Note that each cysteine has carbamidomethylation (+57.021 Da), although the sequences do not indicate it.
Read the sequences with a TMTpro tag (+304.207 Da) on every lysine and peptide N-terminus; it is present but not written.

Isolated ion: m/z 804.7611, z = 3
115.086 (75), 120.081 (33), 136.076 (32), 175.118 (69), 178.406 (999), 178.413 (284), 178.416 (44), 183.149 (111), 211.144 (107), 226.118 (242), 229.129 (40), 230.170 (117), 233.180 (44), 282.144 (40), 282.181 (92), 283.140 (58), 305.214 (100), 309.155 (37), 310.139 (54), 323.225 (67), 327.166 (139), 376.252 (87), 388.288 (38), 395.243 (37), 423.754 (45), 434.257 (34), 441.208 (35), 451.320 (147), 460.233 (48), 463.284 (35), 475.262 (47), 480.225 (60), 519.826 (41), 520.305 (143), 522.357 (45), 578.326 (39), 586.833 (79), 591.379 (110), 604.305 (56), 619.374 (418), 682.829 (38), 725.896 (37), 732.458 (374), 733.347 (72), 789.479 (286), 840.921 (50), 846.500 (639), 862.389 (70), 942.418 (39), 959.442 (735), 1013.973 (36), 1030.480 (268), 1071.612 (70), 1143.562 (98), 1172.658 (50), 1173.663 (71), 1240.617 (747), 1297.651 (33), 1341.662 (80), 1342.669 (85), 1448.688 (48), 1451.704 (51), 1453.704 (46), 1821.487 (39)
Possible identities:
1. ASGVLGGPQTPLAPEEETQAR 99%
Modified residues: only the fixed ones
Molecular formula: C97[13C]7H171N27[15N]2O36
Theoretical neutral mass: 2411.2617 Da
Observed mass: 2411.261 Da
Peptide ends: one end was not made by the enzyme
What each peak is: 175.118 is y1, 183.149 is internal-PL-CO, 211.144 is internal-PL, 226.118 is internal-PQ, 229.129 is y2-NH3, 282.181 is internal-PLA, 283.140 is internal-GPQ, 305.214 is whole tag, 309.155 is internal-PQT-H2O, 327.166 is internal-PQT, 376.252 is b1, 463.284 is b2, 475.262 is y4, 480.225 is y8++, 520.305 is b3, 591.379 is a4, 604.305 is y5, 619.374 is b4, 732.458 is b5, 733.347 is y6, 789.479 is b6, 840.921 is y16++, 846.500 is b7, 862.389 is y7, 942.418 is y8-NH3, 959.442 is y8, 1030.480 is y9, 1071.612 is b9, 1143.562 is y10, 1172.658 is b10, 1173.663 is b10 13C, 1240.617 is y11, 1341.662 is y12, 1342.669 is y12 13C, 1451.704 is y13-H2O

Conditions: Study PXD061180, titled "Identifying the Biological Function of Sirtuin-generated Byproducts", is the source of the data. The analysed material came from Homo sapiens. Experimental condition: strain: HCT116; material: cell lysate; extract: soluble fraction after 48-58 °C heat gradient; multiplexed treatments: water control, O-acetyl-ADP-ribose, ADP-ribose, nicotinamide, NAD, AMP (1 mM each). The digest was prepared with trypsin. For these measurements the instrument was Orbitrap Fusion Lumos and fragmentation was done by HCD.